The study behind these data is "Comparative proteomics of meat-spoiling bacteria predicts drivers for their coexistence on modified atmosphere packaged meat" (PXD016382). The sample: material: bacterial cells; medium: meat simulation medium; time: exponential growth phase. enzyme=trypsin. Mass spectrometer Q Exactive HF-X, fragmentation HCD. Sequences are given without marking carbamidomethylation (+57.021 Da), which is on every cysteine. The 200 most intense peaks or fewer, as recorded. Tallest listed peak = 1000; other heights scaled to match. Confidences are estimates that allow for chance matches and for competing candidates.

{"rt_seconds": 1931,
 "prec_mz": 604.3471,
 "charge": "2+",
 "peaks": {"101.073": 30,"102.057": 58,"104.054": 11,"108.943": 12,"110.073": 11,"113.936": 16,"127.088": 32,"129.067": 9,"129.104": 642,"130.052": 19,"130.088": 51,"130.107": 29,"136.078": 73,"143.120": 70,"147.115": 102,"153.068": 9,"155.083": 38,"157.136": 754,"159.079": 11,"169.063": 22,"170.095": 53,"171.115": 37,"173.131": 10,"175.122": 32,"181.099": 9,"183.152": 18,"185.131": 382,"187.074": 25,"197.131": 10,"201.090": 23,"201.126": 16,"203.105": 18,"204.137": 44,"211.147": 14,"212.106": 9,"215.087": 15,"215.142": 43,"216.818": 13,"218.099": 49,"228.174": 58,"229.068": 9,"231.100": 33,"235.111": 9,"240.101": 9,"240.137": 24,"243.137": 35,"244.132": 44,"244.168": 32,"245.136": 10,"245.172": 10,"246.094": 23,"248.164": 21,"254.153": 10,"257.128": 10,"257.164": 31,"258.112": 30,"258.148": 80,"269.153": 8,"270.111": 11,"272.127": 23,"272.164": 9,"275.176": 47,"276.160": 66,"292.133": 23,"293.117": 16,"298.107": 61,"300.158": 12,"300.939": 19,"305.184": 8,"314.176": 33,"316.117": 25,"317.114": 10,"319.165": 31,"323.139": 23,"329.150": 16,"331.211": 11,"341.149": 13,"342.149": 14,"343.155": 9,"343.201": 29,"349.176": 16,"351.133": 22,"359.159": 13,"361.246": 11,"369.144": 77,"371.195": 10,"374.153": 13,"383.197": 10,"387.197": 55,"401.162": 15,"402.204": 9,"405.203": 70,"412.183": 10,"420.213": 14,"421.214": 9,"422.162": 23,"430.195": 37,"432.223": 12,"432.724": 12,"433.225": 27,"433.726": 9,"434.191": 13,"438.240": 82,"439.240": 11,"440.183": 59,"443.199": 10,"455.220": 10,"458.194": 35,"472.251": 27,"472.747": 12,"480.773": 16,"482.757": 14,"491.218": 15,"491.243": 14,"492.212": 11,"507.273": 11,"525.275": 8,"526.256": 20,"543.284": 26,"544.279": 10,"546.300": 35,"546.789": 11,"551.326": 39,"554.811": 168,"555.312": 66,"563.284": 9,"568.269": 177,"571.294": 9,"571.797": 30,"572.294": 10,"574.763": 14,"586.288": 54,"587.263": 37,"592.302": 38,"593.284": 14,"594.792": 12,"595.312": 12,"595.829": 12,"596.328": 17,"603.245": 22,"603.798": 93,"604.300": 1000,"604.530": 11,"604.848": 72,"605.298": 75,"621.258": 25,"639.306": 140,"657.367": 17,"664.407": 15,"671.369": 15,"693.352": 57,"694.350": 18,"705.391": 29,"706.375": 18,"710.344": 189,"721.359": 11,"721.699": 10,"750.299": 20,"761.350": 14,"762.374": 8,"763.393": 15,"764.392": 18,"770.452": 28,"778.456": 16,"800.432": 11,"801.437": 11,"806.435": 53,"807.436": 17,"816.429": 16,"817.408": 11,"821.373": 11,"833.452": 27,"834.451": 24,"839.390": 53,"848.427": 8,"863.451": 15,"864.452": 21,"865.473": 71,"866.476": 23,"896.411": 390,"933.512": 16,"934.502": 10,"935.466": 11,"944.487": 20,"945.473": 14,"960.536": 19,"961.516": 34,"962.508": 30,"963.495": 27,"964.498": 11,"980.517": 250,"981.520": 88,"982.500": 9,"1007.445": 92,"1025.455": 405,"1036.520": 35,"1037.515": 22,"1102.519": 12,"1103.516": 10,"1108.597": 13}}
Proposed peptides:
- VKDSNLLYQK	99%
Modifications: none
Elemental formula: C54H90N14O17
Monoisotopic mass: 1206.6608 Da
Mass error: +15.6 ppm
Explained intensity: 23%
Cleavages seen: 9 of 9
Protein's organism: Carnobacterium maltaromaticum
Observed mass: 1206.680 Da
Order not shown by the fragments: none
What each peak is:
mz,ion
101.073,immonium Q
129.104,y1-H2O
130.088,y1-NH3
130.107,y1-H2O isotope
136.078,immonium Y
147.115,y1
211.147,b2-NH3
228.174,b2
257.164,y2-H2O
258.148,y2-NH3
275.176,y2
343.201,b3
438.240,y3
439.240,y3 isotope
544.279,b5
546.300,y9-NH3^2+
551.326,y4
554.811,y9^2+
555.312,y9^2+ isotope
595.829,precursor-NH3^2+
596.328,precursor-NH3^2+ isotope
657.367,b6
664.407,y5
770.452,b7
778.456,y6
933.512,b8
963.495,y8-NH3
964.498,y8-NH3 isotope
980.517,y8
981.520,y8 isotope
Likely interfering peptide: ALEGEAAYEEK, 2+, precursor 605.29. Ions: b2 185.131, y2 276.160, b3 314.176, b4 371.195, y3 405.203, y4 568.269, y5 639.306, y6 710.344, y7 839.390, y8 896.411, y9 1025.455